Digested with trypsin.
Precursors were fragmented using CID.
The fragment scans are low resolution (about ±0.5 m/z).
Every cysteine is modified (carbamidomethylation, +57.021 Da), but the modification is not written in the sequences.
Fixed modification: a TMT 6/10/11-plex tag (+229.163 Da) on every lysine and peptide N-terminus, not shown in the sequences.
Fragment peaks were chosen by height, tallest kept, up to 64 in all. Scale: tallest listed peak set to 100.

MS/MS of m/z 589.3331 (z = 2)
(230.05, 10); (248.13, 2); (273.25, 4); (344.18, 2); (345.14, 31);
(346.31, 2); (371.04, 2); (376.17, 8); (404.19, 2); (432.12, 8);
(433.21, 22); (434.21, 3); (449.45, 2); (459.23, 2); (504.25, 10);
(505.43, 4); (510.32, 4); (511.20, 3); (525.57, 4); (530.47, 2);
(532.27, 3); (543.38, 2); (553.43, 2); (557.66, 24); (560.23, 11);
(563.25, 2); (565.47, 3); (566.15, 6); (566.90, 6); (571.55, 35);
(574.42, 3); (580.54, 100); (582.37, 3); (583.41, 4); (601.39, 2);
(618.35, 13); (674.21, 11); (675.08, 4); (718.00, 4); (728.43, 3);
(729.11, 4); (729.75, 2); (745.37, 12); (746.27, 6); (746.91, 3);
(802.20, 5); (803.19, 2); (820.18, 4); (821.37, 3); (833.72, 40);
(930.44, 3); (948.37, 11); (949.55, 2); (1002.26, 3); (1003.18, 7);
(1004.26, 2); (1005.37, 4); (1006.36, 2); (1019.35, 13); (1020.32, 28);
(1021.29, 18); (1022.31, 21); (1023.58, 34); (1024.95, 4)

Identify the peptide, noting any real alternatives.
DSQNAGK
Confidence: very high, 99%

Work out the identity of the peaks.
b1+ 345.14 | y1+ 376.17 | a2+ 404.19 | b2+ 432.12 | y2+ 433.21 | y2+ iso1 434.21 | y3+ 504.25 | y3+ iso1 505.43 | a3+ 532.27 | b3+ 560.23 | precursor-H2O++ 580.54 | y4+ 618.35 | b4+ 674.21 | b4+ iso1 675.08 | b5+ 745.37 | b6+ 802.20 | b6+ iso1 803.19

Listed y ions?
y1, y2, y3 and y4.

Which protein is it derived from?
DNA-directed RNA polymerase III subunit RPC6 (POLR3F, Q9H1D9, Homo sapiens), residues 78 to 84 (shared; other genes: 1).